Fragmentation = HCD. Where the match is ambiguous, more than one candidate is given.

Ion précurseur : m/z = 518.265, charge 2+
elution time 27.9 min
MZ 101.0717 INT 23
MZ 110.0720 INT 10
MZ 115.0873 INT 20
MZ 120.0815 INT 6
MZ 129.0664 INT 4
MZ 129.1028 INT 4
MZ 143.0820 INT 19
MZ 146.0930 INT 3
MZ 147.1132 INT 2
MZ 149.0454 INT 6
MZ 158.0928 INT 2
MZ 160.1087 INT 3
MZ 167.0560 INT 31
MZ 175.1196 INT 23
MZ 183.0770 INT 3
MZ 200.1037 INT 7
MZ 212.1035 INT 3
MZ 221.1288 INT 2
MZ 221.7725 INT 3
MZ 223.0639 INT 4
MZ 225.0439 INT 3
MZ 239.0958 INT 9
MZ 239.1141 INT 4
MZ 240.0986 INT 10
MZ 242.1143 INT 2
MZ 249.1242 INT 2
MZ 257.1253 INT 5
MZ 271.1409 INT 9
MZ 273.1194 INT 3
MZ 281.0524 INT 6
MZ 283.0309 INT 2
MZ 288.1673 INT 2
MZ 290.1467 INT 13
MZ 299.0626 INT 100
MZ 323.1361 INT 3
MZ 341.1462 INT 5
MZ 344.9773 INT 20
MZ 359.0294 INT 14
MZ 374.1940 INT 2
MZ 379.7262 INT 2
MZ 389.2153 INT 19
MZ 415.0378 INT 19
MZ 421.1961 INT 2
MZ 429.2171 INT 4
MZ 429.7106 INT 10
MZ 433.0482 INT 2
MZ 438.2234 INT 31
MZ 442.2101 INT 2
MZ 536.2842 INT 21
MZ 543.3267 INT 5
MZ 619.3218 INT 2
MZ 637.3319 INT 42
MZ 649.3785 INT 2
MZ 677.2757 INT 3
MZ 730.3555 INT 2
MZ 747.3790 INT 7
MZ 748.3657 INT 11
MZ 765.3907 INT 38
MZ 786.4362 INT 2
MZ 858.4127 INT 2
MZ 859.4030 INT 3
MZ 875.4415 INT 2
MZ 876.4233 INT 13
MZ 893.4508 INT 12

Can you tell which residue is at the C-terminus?
Arginine (R).

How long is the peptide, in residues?
Peptide length = 9 residues.

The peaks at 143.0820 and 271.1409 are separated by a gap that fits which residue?
A residue mass of 128.0586, that of glutamine (Q), matches the observed gap of 128.0589.

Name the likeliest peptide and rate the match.
AAQQTFVDR
Est. probability: 99%

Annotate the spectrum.
y1	175.1196
y2	290.1467
y3	389.2153
y4	536.2842
y5	637.3319
y6	765.3907
y7	893.4508
b2	143.0820
b3	271.1409
y1-NH3	158.0928
y2-NH3	273.1194
y5-H2O	619.3218
y6-H2O	747.3790
y6-NH3	748.3657
y6-H2O++	374.1940
y7-H2O	875.4415
y7-NH3	876.4233
y7-H2O++	438.2234
a2	115.0873
int AQ	200.1037
int TF-CO	221.1288
int TF	249.1242
int QQ	257.1253
imm Q	101.0717
imm F	120.0815

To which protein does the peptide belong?
Phosphatidylinositol 3-kinase catalytic subunit type 3 (PIK3C3, Q8NEB9), residues 543 to 551.

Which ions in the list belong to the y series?
y1, y2, y3, y4, y5, y6 and y7.

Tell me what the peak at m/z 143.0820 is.
The annotation at m/z 143.0820 is b2, which stands for the first 2 residues (AA), charge 1+.

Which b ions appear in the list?
b2 and b3.